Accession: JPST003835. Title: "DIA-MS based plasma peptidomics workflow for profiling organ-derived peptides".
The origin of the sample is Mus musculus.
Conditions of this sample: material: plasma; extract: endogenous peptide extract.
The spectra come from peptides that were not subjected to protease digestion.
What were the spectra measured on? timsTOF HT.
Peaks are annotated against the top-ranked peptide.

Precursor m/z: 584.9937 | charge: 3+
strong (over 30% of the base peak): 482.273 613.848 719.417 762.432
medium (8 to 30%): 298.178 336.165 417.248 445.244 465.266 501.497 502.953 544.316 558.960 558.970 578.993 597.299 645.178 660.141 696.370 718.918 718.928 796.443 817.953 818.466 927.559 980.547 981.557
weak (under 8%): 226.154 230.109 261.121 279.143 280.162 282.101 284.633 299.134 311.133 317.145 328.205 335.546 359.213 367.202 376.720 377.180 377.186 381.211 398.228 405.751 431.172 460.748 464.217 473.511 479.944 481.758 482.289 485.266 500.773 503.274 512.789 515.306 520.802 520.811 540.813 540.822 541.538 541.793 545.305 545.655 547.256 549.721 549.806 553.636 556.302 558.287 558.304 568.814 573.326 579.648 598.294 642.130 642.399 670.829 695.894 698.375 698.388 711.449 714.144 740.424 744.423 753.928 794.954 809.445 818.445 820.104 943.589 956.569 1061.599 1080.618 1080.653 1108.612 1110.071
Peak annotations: 230.109 b2 | 298.178 SPI internal | 299.134 b3-H2O | 317.145 b3 | 336.165 PTH internal | 367.202 y3-H2O | 398.228 y7++ | 417.248 IFVG internal | 445.244 SPIF internal | 482.273 y4 | 520.802 b10-NH3++ | 578.993 precursor-H2O+++ | 597.299 y5 | 613.848 y11++ | 642.399 PIFVGK internal | 696.370 y6 | 718.918 y13++ | 753.928 y14-NH3++ | 762.432 y14++ | 817.953 y15-NH3++ | 980.547 y9 | 1061.599 y10-H2O
Top candidate: TQSPIFVGKVVDPTHK (prob. 99%)
Modifications: none
Elemental formula: C80H129N21O23
Monoisotopic mass: 1751.9570 Da
Matched intensity: 42%
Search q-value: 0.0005
Measured neutral mass: 1751.959 Da